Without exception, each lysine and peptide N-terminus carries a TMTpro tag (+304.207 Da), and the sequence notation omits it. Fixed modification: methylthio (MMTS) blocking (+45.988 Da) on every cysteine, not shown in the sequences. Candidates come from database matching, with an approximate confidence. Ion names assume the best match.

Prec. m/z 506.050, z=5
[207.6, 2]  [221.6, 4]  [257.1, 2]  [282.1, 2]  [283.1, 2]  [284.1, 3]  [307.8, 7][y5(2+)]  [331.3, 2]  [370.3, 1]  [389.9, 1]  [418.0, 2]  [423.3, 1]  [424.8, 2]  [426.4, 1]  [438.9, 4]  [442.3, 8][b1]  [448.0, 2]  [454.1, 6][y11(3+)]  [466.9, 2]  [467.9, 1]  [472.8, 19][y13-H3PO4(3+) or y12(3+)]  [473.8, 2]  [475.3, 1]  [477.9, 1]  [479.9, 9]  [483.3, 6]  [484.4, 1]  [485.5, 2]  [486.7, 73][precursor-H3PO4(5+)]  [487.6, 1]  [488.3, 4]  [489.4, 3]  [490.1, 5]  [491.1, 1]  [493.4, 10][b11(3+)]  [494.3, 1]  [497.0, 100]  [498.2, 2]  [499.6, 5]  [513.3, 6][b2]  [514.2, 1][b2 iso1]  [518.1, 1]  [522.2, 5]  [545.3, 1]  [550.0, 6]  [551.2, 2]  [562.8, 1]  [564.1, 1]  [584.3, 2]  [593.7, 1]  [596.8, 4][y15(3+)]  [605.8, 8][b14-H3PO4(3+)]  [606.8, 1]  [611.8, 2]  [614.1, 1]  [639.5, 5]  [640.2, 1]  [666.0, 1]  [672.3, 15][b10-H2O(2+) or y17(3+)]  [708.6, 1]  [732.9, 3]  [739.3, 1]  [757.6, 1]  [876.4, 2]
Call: HAPEHHPGHGDRLS(+79.97)PGERR (highly likely)
Elemental formula: C97[13C]7H162N37[15N]2O33P
Calculated monoisotopic mass: 2525.2110 Da
Share of listed intensity explained: 41%
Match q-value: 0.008
Measured neutral mass: 2525.214 Da

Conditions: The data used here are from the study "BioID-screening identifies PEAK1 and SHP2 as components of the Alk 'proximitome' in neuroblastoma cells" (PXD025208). The sample was sourced from Homo sapiens. The sample: strain: neuroblastoma cell line expressing inducible ALK-BirA*; material: cells; extract: streptavidin pull-down of biotinylated proteins. The enzyme used for digestion was trypsin. These are CID spectra acquired on Orbitrap Fusion Lumos. Fragment m/z values are accurate only to about 0.5.